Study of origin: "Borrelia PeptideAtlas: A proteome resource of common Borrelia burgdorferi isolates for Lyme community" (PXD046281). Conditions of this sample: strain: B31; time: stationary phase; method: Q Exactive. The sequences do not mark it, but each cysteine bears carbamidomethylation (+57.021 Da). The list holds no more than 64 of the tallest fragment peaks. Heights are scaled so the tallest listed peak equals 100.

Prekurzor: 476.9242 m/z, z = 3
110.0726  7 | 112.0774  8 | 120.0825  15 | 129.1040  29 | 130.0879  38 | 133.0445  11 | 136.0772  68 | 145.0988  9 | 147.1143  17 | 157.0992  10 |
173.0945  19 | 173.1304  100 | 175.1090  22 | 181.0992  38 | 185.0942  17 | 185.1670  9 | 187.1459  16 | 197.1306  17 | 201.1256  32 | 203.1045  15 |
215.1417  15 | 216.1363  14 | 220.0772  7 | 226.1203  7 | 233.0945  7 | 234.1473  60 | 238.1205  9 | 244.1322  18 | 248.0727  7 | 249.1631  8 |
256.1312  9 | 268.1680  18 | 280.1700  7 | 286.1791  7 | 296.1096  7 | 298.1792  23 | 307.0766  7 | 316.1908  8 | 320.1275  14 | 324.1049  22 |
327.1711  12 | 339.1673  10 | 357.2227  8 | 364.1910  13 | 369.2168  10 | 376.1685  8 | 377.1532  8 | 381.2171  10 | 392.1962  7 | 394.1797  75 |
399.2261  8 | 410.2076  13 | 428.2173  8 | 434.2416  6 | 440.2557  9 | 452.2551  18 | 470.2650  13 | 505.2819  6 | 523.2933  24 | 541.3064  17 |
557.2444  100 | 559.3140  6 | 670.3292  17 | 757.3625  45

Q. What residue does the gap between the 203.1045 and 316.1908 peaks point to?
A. That is a gap of 113.0863, so it matches leucine or isoleucine (L/I) (residue mass 113.0841).

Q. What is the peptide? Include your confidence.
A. TTLTAAISIYCSK (secure)

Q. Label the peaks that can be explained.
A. y1-18 = 129.1040, y1-17 = 130.0879, imm. C(cam) = 133.0445, imm. Y = 136.0772, internal TA-28 = 145.0988, y1 = 147.1143, internal TA = 173.0945, internal IS-28 = 173.1304, a2 = 175.1090, b2-18 = 185.0942, internal TL-28 = 187.1459, internal TL-18 = 197.1306, internal IS = 201.1256, b2 = 203.1045, internal TL = 215.1417, y2-18 = 216.1363, internal CS-28 = 220.0772, internal TAA-18 = 226.1203, y2 = 234.1473, internal TAA = 244.1322, internal CS = 248.0727, internal LTA-18 = 268.1680, internal LTA = 286.1791, internal YC-28 = 296.1096, b3-18 = 298.1792, b3 = 316.1908, internal YC = 324.1049, internal LTAA = 357.2227, internal SIY = 364.1910, y3-18 = 376.1685, y3-17 = 377.1532, y3 = 394.1797, b4-18 = 399.2261, b5-18 = 470.2650, b6-18 = 541.3064, y4 = 557.2444, b6 = 559.3140, y5 = 670.3292, y6 = 757.3625

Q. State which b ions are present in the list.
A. b2, b3 and b6.